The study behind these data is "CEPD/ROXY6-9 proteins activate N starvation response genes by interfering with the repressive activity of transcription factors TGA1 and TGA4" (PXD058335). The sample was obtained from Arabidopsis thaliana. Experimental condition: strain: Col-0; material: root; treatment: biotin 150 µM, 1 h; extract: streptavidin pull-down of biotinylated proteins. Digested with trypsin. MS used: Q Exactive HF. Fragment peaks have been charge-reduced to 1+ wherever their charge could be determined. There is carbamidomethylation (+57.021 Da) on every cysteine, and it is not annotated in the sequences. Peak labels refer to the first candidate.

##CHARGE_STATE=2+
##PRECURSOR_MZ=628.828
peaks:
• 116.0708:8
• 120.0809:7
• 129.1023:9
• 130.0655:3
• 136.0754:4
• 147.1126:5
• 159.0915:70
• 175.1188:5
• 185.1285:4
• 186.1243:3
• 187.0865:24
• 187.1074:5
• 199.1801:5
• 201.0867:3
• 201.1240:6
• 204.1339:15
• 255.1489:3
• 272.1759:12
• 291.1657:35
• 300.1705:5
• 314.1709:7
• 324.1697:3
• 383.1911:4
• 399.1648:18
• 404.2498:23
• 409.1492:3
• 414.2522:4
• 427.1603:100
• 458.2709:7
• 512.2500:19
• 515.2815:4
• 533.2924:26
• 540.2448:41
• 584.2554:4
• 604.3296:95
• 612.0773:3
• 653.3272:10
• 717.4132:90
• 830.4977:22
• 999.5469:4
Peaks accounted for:
147.1126,y1
204.1339,y2
291.1657,y3
404.2498,y4
533.2924,y5
604.3296,y6
717.4132,y7
830.4977,y8
427.1603,b3
540.2448,b4
653.3272,b5
129.1023,y1-H2O
186.1243,y2-H2O
187.1074,y2-NH3
515.2815,y5-H2O
999.5469,y9-NH3
409.1492,b3-H2O
399.1648,a3
512.2500,a4
185.1285,internal LA
201.0867,internal AE
201.1240,internal LS
272.1759,internal WL-CO
300.1705,internal WL
314.1709,internal LAE
159.0915,Imm-W
Peptide call: [Gln->pyro-Glu]-QEWLLAELSGK [very high]
Elemental formula: C58H89N13O18 | Theoretical neutral mass: 1255.6449 Da | Intensity explained: 88% | Backbone bonds with an ion: 8 of 10 | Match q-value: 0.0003 | Measured neutral mass: 1255.641 Da | Residues whose order the peaks leave open: Q1-W3